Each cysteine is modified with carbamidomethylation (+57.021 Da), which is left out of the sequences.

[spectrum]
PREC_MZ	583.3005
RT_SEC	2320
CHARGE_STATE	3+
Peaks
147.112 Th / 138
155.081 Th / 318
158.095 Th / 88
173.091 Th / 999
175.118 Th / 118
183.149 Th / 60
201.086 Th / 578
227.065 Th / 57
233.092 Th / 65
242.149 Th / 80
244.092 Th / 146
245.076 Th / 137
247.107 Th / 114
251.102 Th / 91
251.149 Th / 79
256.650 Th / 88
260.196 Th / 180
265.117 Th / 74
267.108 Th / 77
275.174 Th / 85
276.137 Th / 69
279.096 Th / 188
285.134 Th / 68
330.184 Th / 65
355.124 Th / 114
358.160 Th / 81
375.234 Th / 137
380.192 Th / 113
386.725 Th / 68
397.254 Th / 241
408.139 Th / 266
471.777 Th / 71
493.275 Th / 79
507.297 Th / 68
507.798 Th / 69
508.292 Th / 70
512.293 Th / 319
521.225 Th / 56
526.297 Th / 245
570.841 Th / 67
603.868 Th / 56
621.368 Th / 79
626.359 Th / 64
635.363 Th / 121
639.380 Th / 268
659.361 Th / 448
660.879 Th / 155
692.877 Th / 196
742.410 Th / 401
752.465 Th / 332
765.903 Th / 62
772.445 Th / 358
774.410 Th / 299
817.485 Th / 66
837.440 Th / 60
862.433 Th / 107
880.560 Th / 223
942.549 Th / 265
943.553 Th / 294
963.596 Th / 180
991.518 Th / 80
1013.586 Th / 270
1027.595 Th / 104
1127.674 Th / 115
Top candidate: AEYDELM[Oxidation]KLIEHLK - confident
Modifications: oxidation on M7
Chemical formula: C78H126N18O25S
Calculated mass: 1746.8862 Da
Order not fixed by the main ion series: A1-E2
Fragment ions: 147.112 y1 | 173.091 a2 | 201.086 b2 | 227.065 int(DE-H2O) | 245.076 int(DE) | 251.102 int(YD-CO) | 251.149 int(HL) | 260.196 y2 | 267.108 int(EH) | 276.137 int(M[Oxidation]K) | 279.096 int(YD) | 358.160 int(DEL) | 380.192 int(IEH) | 397.254 y3 | 408.139 int(EYD) | 493.275 int(LIEH) | 521.225 int(YDEL) | 526.297 y4 | 570.841 y9++ | 621.368 y5-H2O | 626.359 y10-H2O++ | 635.363 y10++ | 639.380 y5 | 660.879 y11-CH4SO++ | 692.877 y11++ | 742.410 y12-CH4SO++ | 752.465 y6 | 774.410 y12++ | 880.560 y7 | 963.596 y8-CH4SO | 1027.595 y8

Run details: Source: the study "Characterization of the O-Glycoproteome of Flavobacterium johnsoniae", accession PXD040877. This one is from Flavobacterium johnsoniae UW101. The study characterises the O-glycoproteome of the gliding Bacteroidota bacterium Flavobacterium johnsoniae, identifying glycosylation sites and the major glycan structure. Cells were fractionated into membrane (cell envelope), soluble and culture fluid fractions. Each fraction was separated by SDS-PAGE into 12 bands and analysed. The sample: strain: UW101; material: soluble fraction; extract: SDS-PAGE gel bands, trypsin digest. Cleavage enzyme: trypsin. Analysis was carried out on Orbitrap Fusion Lumos.